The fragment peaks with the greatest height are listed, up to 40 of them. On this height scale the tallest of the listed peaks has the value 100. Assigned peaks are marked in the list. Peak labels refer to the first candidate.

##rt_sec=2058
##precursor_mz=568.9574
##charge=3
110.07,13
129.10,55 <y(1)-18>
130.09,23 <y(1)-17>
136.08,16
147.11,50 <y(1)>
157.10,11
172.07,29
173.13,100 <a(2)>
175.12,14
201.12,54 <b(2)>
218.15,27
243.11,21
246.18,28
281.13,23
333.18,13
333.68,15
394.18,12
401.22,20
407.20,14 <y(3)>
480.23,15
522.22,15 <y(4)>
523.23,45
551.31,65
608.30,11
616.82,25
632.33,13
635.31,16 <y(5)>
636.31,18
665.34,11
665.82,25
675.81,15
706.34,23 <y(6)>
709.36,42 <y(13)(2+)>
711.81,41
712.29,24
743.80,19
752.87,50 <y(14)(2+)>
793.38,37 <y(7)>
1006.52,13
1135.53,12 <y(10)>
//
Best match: SLSPGKENVSALDMEK
Conf.: 99%
Mods: none
Calculated monoisotopic mass: 1703.8400 Da
Precursor mass error: +6.1 ppm
Share of listed intensity explained: 46%
Bonds covered: 9 of 15
Precursor neutral mass: 1703.850 Da

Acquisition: The sample was sourced from Homo sapiens. The method of fragmentation was HCD.